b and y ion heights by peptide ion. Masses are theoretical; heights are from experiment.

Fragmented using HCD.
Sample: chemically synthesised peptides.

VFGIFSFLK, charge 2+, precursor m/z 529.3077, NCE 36
147.113,24 (y1)
247.144,32 (b2)
260.197,33 (y2)
304.166,26 (b3)
407.265,28 (y3)
494.297,37 (y4)
641.366,68 (y5)
754.450,14 (y6)
811.471,100 (y7)
958.540,36 (y8)

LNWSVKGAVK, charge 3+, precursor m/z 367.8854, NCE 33
147.113,100 (y1)
159.113,14 (y3(2+))
228.134,13 (b2)
246.181,15 (y2)
317.218,10 (y3)
344.721,19 (y7(2+))
374.240,61 (y4)
437.761,33 (y8(2+))
494.782,13 (y9(2+))
502.335,35 (y5)
601.403,29 (y6)
688.435,91 (y7)

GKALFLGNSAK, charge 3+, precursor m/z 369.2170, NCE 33
147.113,36 (y1)
186.124,17 (b2)
218.150,20 (y2)
257.161,10 (b3)
305.182,25 (y3)
370.245,19 (b4)
419.225,11 (y4)
476.246,100 (y5)
517.313,22 (b5)
589.330,20 (y6)

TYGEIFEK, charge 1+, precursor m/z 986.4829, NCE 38
147.113,48 (y1)
265.118,96 (b2)
276.155,26 (y2)
322.140,100 (b3)
451.182,44 (b4)
536.308,15 (y4)

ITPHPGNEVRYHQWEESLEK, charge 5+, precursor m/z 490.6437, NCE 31
147.113,30 (y1)
215.139,20 (b2)
276.155,10 (y2)
473.243,17 (b9(2+))
476.271,15 (y4)
535.267,57 (y12(3+))
605.314,19 (y5)
635.303,8 (y15(3+))
667.654,100 (y16(3+))
713.340,13 (y17(3+))
734.357,20 (y6)
920.436,15 (y7)
923.940,5 (y14(2+))
952.450,9 (y15(2+))
1000.977,5 (y16(2+))

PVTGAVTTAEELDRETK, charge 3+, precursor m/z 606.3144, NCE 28
147.113,2 (y1)
197.128,23 (b2)
248.160,7 (y2)
267.156,3 (y4(2+))
298.176,6 (b3)
355.198,2 (b4)
377.203,1 (y3)
381.211,1 (y6(2+))
426.235,2 (b5)
445.733,1 (y7(2+))
510.254,1 (y8(2+))
525.303,2 (b6)
533.304,3 (y4)
545.772,1 (y9(2+))
596.296,2 (y10(2+))
626.351,1 (b7)
646.820,5 (y11(2+))
648.331,2 (y5)
696.354,5 (y12(2+))
727.398,1 (b8)
731.873,4 (y13(2+))
760.384,18 (y14(2+))
785.391,3 (b15(2+))
798.436,1 (b9)
810.907,100 (y15(2+))
835.915,1 (b16(2+))
860.442,17 (y16(2+))
890.458,2 (y7)
927.478,1 (b10)
1019.500,2 (y8)
1056.521,1 (b11)
1090.537,2 (y9)
1191.585,2 (y10)
1292.633,3 (y11)

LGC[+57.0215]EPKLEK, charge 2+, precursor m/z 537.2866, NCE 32
147.113,29 (y1)
171.113,23 (b2)
276.155,11 (y2)
307.697,1 (y5(2+))
331.143,27 (b3)
372.219,1 (y6(2+))
389.239,13 (y3)
399.713,1 (b7(2+))
452.234,61 (y7(2+))
460.186,10 (b4)
464.234,1 (b8(2+))
480.745,92 (y8(2+))
517.334,6 (y4)
557.239,1 (b5)
614.387,100 (y5)
685.334,10 (b6)
743.430,26 (y6)
798.418,8 (b7)
903.460,27 (y7)
927.460,19 (b8)
960.482,66 (y8)

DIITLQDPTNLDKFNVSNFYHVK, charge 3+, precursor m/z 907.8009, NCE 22
147.113,6 (y1)
229.118,87 (b2)
246.181,3 (y2)
342.202,57 (b3)
383.240,4 (y3)
443.250,59 (b4)
447.727,3 (y7(2+))
497.261,3 (y8(2+))
546.303,3 (y4)
554.283,3 (y9(2+))
556.334,21 (b5)
627.817,2 (y10(2+))
684.393,12 (b6)
691.864,7 (y11(2+))
693.372,3 (y5)
749.378,6 (y12(2+))
799.420,14 (b7)
805.920,4 (y13(2+))
807.415,5 (y6)
864.944,8 (b15(2+))
894.447,28 (y7)
913.465,4 (y15(2+))
914.478,12 (b16(2+))
961.992,82 (y16(2+))
993.515,7 (y8)
1019.505,69 (y17(2+))
1083.534,100 (y18(2+))
1107.558,7 (y9)
1140.076,44 (y19(2+))
1190.600,94 (y20(2+))
1224.647,3 (b11)
1238.611,4 (b21(2+))
1247.142,26 (y21(2+))
1288.145,2 (b22(2+))

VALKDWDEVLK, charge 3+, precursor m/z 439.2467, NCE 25
147.113,9 (y1)
171.113,19 (b2)
180.136,1 (y3(2+))
206.650,1 (b4(2+))
244.658,1 (y4(2+))
260.197,7 (y2)
264.163,1 (b5(2+))
284.197,1 (b3)
302.171,1 (y5(2+))
359.265,4 (y3)
395.211,1 (y6(2+))
412.292,1 (b4)
414.716,1 (b7(2+))
452.724,1 (y7(2+))
479.237,1 (b8(2+))
488.308,8 (y4)
516.772,35 (y8(2+))
527.319,1 (b5)
528.772,1 (b9(2+))
573.314,61 (y9(2+))
603.335,5 (y5)
608.832,100 (y10(2+))
713.398,1 (b6)
789.414,5 (y6)
828.425,1 (b7)
904.441,18 (y7)
957.468,2 (b8)
1032.536,4 (y8)
1056.536,1 (b9)
1145.620,1 (y9)

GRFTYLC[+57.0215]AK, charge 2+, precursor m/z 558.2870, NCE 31
147.113,56 (y1)
214.130,10 (b2)
218.150,59 (y2)
361.198,2 (b3)
369.700,10 (b6(2+))
378.181,50 (y3)
449.716,3 (b7(2+))
462.246,8 (b4)
491.265,14 (y4)
625.309,50 (b5)
654.328,11 (y5)
738.393,100 (b6)
755.376,12 (y6)
898.424,61 (b7)
902.444,18 (y7)
969.461,42 (b8)

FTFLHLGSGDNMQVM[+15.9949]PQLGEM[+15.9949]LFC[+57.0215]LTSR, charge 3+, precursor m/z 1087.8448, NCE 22
175.119,4 (y1)
249.123,1 (b2)
262.151,11 (y2)
363.199,15 (y3)
476.283,8 (y4)
509.276,1 (b4)
595.285,1 (b11(2+))
636.313,17 (y5)
646.335,3 (b5)
660.806,2 (b12(2+))
671.828,3 (y11(2+))
724.835,14 (b13(2+))
759.419,4 (b6)
774.369,20 (b14(2+))
783.382,11 (y6)
784.384,100 (y13(2+))
847.887,31 (b15(2+))
857.902,22 (y14(2+))
896.466,6 (y7)
903.472,2 (b8)
907.436,7 (y15(2+))
960.443,9 (b17(2+))
971.465,4 (y16(2+))
1016.985,17 (b18(2+))
1043.501,5 (y8)
1045.495,6 (b19(2+))
1075.521,2 (b10)
1110.017,2 (b20(2+))
1172.544,4 (y9)
1183.534,2 (b21(2+))
1189.564,2 (b11)
1229.565,25 (y10)
1240.076,2 (b22(2+))
1313.611,2 (b23(2+))
1320.604,6 (b12)
1342.649,8 (y11)
1448.663,7 (b13)
1470.708,2 (y12)
1547.731,9 (b14)
1567.761,28 (y13)
1694.766,15 (b15)
1714.796,2 (y14)

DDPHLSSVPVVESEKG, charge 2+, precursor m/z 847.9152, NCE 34
204.134,69 (y2)
328.114,18 (b3)
333.177,9 (y3)
420.209,42 (y4)
465.173,100 (b4)
474.725,10 (b9(2+))
549.251,39 (y5)
573.793,6 (b11(2+))
578.257,44 (b5)
648.320,35 (y6)
665.289,23 (b6)
684.362,32 (y13(2+))
732.888,53 (y14(2+))
752.321,10 (b7)
844.441,83 (y8)
851.389,31 (b8)
943.509,8 (y9)
1030.542,13 (y10)
1047.510,19 (b10)
1117.573,60 (y11)
1230.658,42 (y12)

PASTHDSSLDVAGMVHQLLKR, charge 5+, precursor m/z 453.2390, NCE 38
169.097,20 (b2)
175.119,62 (y1)
247.622,6 (b5(2+))
303.214,11 (y2)
305.135,22 (b6(2+))
348.651,21 (b7(2+))
392.167,25 (b8(2+))
397.753,87 (y6(2+))
416.298,22 (y3)
447.288,32 (y7(2+))
448.709,8 (b9(2+))
494.236,11 (b5)
506.223,77 (b10(2+))
529.382,45 (y4)
541.319,66 (y9(2+))
576.837,30 (y10(2+))
609.263,8 (b6)
626.371,7 (y11(2+))
657.441,100 (y5)
696.295,8 (b7)
783.327,18 (b8)
794.500,85 (y6)
893.568,20 (y7)
1011.438,34 (b10)